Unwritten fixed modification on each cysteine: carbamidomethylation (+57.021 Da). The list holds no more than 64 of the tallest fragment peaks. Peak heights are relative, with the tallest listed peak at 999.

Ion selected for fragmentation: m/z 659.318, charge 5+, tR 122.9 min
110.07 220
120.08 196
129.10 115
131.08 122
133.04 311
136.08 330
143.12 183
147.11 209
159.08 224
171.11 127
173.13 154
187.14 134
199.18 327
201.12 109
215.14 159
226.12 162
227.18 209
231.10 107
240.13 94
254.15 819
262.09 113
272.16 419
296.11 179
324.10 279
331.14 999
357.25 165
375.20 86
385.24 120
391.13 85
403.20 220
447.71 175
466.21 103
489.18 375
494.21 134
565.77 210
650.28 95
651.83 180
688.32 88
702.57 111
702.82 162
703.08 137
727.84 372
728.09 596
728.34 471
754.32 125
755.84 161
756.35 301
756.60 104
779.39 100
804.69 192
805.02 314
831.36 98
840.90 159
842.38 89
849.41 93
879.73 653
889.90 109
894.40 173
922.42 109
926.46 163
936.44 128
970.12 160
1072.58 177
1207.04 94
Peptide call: ASLLTGLPQHQN(+0.98)GMYGLHQDVHHFNSFDK
Posterior probability: 0.70
Runners-up: ASLLTGLPQ(+0.98)HQNGMYGLHQDVHHFNSFDK 0.10; ASLLTGLPQHQ(+0.98)NGMYGLHQDVHHFNSFDK 0.05
These differ only in where the modification sits.
Source protein: N-sulphoglucosamine sulphohydrolase (SGSH, P51688) | Position in protein: 75-103 | Species: Homo sapiens | Observed mass: 3291.554 Da
Annotation (best match): 147.11 y1+, 894.40 y7+, 447.71 y7++, 565.77 y9++, 755.84 y12++, 840.90 y14++, 922.42 y15++, 804.69 y20+++, 879.73 y22+++, 936.44 y24+++, 970.12 y25+++, 159.08 b2+, 272.16 b3+, 385.24 b4+, 129.10 y1-H2O+, 254.15 b3-H2O+, 131.08 a2+, 357.25 a4+, 110.07 imm. H, 120.08 imm. F, 136.08 imm. Y, 805.02 y20+++ isotope

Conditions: Organism(s): Homo sapiens. Sample details: material: FFPE prostate tissue; extract: whole cell protein extract; method: super-SILAC spike-in, SAX fractionation, Q Exactive. Cleaved with trypsin. Note that fragmentation was by HCD.